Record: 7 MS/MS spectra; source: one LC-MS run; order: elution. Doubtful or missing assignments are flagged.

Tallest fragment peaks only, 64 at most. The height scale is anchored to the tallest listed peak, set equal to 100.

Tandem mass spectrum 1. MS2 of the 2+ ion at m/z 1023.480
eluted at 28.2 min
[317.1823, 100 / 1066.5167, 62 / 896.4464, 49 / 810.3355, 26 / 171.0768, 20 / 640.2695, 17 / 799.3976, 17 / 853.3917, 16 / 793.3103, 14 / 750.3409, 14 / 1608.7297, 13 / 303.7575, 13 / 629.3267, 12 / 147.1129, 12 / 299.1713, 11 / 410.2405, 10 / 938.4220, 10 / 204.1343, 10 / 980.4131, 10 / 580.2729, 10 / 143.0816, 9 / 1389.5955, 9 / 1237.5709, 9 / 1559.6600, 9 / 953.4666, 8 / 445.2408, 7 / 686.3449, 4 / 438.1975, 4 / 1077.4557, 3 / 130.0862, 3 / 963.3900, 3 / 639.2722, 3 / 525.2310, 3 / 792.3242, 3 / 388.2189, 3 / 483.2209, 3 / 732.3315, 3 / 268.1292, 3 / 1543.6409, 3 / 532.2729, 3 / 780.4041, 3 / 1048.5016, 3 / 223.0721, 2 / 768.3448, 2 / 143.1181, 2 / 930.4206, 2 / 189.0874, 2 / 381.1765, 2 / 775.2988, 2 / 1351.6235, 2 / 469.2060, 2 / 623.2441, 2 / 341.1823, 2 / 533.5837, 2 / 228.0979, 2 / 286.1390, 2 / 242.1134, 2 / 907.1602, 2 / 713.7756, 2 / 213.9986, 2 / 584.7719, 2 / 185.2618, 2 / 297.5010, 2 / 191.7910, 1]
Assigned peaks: 147.1129 y1; 204.1343 y2; 317.1823 y3; 388.2189 y4; 445.2408 y5; 532.2729 y6; 629.3267 y7; 686.3449 y8; 799.3976 y9; 896.4464 y10; 953.4666 y11; 1066.5167 y12; 1237.5709 y14; 1351.6235 y15; 1608.7297 y18; 853.3917 y19^2; 938.4220 y21^2; 341.1823 b4; 130.0862 y1-17; 299.1713 y3-18; 1048.5016 y12-18; 143.1181 a2; 143.0816 P[Oxidation]G-28 internal; 171.0768 P[Oxidation]G internal; 228.0979 NP[Oxidation] internal; 242.1134 GPS internal; 268.1292 P[Oxidation]GP internal; 381.1765 P[Oxidation]GPP[Oxidation] internal; 438.1975 P[Oxidation]GPP[Oxidation]G internal; 469.2060 PP[Oxidation]GSN internal; 483.2209 P[Oxidation]GPSGA internal; 525.2310 P[Oxidation]GPP[Oxidation]GS internal
What it could be: {"GLP[Oxidation]GPP[Oxidation]GSNGNP[Oxidation]GPP[Oxidation]GPSGAP[Oxidation]GK": 0.70}

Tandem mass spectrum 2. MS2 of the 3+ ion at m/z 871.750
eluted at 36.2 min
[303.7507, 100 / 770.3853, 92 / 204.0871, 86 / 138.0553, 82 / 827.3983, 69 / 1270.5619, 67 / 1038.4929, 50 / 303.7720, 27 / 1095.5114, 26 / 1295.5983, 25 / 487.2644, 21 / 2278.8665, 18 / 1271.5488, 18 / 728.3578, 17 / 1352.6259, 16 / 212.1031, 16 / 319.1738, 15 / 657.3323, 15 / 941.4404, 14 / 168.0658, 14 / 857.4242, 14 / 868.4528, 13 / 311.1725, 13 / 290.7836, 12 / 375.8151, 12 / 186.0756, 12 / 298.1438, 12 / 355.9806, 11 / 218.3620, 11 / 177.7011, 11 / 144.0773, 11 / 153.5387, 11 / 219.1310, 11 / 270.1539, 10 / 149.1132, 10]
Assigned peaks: 319.1738 y3; 487.2644 y5; 657.3323 y7; 770.3853 y8; 827.3983 y9; 941.4404 y10; 1038.4929 y11; 1095.5114 y12; 1295.5983 y14; 1352.6259 y15; 311.1725 GPVG internal
What it could be: {"GENGPVGPTGPVGAAGP[Oxidation]SGPNGP[Oxidation]P[Oxidation]GPAGSR": 0.35}

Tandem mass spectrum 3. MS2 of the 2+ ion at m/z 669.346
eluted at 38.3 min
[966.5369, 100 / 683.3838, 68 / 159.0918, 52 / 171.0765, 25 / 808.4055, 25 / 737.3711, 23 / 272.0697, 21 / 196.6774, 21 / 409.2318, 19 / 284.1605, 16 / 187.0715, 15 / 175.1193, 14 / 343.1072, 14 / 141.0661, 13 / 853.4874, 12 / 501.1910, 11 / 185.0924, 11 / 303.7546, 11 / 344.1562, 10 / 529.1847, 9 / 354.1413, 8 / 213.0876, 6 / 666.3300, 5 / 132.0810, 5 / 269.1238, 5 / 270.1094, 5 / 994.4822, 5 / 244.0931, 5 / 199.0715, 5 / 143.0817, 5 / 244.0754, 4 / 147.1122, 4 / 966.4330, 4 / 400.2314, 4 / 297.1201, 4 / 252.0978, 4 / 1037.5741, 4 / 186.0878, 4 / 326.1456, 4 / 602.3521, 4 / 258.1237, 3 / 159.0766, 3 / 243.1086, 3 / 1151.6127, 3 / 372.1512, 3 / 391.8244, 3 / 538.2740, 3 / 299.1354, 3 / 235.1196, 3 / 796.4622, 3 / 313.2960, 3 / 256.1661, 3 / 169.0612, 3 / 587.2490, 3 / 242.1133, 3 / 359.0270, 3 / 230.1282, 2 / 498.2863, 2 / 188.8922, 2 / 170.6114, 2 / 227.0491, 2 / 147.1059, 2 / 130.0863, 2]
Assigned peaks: 175.1193 y1; 400.2314 y4; 683.3838 y7; 796.4622 y8; 853.4874 y9; 966.5369 y10; 1037.5741 y11; 1151.6127 y13; 187.0715 b2; 244.0931 b3; 372.1512 b5; 169.0612 b2-18; 354.1413 b5-18; 159.0766 a2; 344.1562 a5; 186.0878 GGA internal; 242.1133 GAP[Oxidation] internal; 284.1605 P[Oxidation]GL internal; 299.1354 GGAP[Oxidation] internal
What it could be: {"GEGGAP[Oxidation]GLP[Oxidation]GIAGPR": 0.75}

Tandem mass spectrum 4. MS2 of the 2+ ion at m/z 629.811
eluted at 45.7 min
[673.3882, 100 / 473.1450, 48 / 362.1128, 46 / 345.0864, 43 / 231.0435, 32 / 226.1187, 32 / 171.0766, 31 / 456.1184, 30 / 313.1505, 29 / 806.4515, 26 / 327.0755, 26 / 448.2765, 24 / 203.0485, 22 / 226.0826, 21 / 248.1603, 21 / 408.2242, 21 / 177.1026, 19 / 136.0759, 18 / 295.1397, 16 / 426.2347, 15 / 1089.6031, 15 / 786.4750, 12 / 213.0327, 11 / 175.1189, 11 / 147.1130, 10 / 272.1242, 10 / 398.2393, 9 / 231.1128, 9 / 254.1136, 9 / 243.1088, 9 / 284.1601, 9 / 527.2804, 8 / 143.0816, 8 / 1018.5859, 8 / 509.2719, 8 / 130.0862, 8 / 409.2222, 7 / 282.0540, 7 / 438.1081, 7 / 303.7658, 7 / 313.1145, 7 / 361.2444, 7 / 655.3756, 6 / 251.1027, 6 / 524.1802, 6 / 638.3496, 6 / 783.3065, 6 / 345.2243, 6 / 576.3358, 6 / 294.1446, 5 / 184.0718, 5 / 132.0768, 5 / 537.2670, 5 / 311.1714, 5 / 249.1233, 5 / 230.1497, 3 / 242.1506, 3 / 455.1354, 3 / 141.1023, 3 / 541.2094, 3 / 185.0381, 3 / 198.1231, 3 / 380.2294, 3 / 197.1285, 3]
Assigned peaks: 147.1130 y1; 248.1603 y2; 361.2444 y3; 448.2765 y4; 576.3358 y5; 673.3882 y6; 786.4750 y7; 231.0435 b2; 345.0864 b3; 473.1450 b4; 130.0862 y1-17; 230.1497 y2-18; 655.3756 y6-18; 213.0327 b2-18; 327.0755 b3-18; 455.1354 b4-18; 456.1184 b4-17; 203.0485 a2; 198.1231 PQ-28 internal; 226.1187 PQ internal; 242.1506 QL internal; 243.1088 NQ internal; 295.1397 PQS-18 internal; 313.1505 PQS internal; 426.2347 LPQS internal; 527.2804 PQSIT internal
What it could be: {"C[Pyro-carbamidomethyl]SNQLPQSITK": 0.75}

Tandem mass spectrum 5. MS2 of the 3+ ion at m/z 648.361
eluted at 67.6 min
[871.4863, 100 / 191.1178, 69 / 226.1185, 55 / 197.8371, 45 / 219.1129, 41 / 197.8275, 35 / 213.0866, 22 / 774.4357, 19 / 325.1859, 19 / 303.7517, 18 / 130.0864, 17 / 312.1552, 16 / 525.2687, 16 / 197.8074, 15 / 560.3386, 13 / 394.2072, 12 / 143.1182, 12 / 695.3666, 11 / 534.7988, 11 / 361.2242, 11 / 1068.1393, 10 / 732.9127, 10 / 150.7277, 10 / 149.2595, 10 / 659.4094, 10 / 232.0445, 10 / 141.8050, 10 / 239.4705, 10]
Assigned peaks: 560.3386 y5; 659.4094 y6; 774.4357 y7; 871.4863 y8; 219.1129 b2; 130.0864 y1-17; 191.1178 a2; 213.0866 PD internal; 226.1185 PQ internal; 312.1552 PDV internal; 325.1859 PQV internal; 525.2687 PDVNV internal
What it could be: {"AFGISAPQVSIPDVNVSLK selected as M+1": 0.90}
Bond coverage: 5 of 18
Protein match: AHNAK nucleoprotein (AHNAK, A0A3Q2HJF2)

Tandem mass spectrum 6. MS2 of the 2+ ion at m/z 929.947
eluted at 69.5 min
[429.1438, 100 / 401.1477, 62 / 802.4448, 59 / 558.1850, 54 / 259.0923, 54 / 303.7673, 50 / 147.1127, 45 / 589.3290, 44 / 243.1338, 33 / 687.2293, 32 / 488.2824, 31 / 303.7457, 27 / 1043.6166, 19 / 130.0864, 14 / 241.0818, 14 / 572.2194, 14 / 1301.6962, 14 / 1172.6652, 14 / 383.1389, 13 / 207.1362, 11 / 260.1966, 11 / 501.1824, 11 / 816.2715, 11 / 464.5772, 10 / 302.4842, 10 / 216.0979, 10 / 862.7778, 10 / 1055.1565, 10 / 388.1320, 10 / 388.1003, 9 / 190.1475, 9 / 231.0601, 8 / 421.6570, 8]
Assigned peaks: 147.1127 y1; 260.1966 y2; 488.2824 y4; 589.3290 y5; 802.4448 y7; 1043.6166 y9; 1172.6652 y10; 1301.6962 y11; 429.1438 b4; 558.1850 b5; 687.2293 b6; 816.2715 b7; 130.0864 y1-17; 401.1477 a4; 216.0979 TN internal; 241.0818 EE-18 internal; 243.1338 LE internal; 259.0923 EE internal; 388.1320 EEE internal
What it could be: {"C[Pyro-carbamidomethyl]GDLEEELKNVTNNLK": 0.70}

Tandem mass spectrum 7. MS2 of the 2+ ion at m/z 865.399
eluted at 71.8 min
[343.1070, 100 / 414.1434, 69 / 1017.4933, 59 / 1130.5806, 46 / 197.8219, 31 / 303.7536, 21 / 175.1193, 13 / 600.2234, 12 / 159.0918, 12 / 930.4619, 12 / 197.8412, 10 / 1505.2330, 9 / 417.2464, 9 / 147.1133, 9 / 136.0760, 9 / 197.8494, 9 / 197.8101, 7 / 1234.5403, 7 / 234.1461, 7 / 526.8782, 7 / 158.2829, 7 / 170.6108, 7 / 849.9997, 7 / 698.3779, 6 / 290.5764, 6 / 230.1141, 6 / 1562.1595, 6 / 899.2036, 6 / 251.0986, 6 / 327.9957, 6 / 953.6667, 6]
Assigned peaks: 175.1193 y1; 417.2464 y3; 930.4619 y8; 1017.4933 y9; 1130.5806 y10; 343.1070 b3; 414.1434 b4; 600.2234 b5; 159.0918 immonium W
What it could be: {"C[Carbamidomethyl]AQ[Ammonia-loss]AWLSNQAAELER": 0.75}

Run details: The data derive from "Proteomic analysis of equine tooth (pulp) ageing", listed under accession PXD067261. The material is from Equus caballus. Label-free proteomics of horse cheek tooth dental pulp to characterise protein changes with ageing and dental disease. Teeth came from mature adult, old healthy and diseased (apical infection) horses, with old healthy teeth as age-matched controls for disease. Proteolysis was carried out with trypsin. Instrument: Q Exactive HF.